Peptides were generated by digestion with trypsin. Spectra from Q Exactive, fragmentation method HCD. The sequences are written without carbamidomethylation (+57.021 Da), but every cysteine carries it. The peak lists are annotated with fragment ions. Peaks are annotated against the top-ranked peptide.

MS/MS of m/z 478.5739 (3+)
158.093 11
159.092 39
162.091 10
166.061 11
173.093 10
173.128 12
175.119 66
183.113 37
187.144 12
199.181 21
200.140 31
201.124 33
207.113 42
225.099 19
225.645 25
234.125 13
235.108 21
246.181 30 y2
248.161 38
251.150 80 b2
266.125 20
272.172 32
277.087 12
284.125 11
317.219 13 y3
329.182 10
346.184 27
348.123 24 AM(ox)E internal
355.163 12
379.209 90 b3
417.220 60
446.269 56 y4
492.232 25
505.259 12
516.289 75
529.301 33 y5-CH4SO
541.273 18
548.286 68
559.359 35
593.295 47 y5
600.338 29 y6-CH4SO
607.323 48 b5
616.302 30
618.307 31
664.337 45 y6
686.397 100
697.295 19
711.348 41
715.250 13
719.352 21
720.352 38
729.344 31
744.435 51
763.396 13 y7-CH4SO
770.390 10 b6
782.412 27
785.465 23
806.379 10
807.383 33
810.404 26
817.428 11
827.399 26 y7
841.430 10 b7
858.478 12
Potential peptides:
1) IHQVEYAM(ox)EAVK, confident
Chemical formula: C63H100N16O20S; Precursor mass error: -1.5 ppm; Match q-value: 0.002